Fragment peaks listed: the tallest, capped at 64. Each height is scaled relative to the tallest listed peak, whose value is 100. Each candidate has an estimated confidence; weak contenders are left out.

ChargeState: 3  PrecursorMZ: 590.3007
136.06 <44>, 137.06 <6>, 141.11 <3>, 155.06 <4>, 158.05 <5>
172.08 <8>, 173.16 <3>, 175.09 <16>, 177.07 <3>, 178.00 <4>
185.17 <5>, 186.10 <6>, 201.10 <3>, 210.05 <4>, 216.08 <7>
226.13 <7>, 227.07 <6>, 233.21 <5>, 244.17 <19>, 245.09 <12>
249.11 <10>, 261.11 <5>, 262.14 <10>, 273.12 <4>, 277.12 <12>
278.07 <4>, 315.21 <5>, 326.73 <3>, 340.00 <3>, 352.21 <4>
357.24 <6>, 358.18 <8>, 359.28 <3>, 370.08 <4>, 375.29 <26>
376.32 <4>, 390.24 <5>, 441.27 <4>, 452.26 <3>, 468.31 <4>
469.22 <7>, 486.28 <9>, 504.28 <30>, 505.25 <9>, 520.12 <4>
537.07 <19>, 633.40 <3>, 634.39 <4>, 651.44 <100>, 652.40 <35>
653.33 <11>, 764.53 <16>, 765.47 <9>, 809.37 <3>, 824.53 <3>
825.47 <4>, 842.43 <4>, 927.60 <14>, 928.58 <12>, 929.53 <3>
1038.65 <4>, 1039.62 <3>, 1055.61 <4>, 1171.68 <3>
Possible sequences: {"GNTNVLDQYIFELSR": 0.99}
Error: +0.6 ppm | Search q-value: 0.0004
Assigned peaks:
136.06 <44> (Y immonium), 137.06 <6> (?), 141.11 <3> (?), 155.06 <4> (b2-NH3), 158.05 <5> (?)
172.08 <8> (b2), 173.16 <3> (?), 175.09 <16> (y1), 177.07 <3> (?), 178.00 <4> (?)
185.17 <5> (?), 186.10 <6> (?), 201.10 <3> (?), 210.05 <4> (?), 216.08 <7> (?)
226.13 <7> (?), 227.07 <6> (?), 233.21 <5> (?), 244.17 <19> (y2-H2O), 245.09 <12> (?)
249.11 <10> (?), 261.11 <5> (?), 262.14 <10> (y2), 273.12 <4> (b3), 277.12 <12> (?)
278.07 <4> (?), 315.21 <5> (?), 326.73 <3> (?), 340.00 <3> (?), 352.21 <4> (?)
357.24 <6> (y3-H2O), 358.18 <8> (?), 359.28 <3> (?), 370.08 <4> (?), 375.29 <26> (y3)
376.32 <4> (y3 M+1), 390.24 <5> (?), 441.27 <4> (?), 452.26 <3> (?), 468.31 <4> (b5-H2O)
469.22 <7> (b5-NH3), 486.28 <9> (b5), 504.28 <30> (y4), 505.25 <9> (y4 M+1), 520.12 <4> (?)
537.07 <19> (?), 633.40 <3> (?), 634.39 <4> (?), 651.44 <100> (y5), 652.40 <35> (y5 M+1)
653.33 <11> (?), 764.53 <16> (y6), 765.47 <9> (y6 M+1), 809.37 <3> (?), 824.53 <3> (?)
825.47 <4> (?), 842.43 <4> (b8), 927.60 <14> (y7), 928.58 <12> (?), 929.53 <3> (?)
1038.65 <4> (?), 1039.62 <3> (?), 1055.61 <4> (y8), 1171.68 <3> (?)

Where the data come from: The digesting enzyme was trypsin. The method of fragmentation was HCD. Low-resolution MS/MS; allow 0.5 m/z on fragment masses.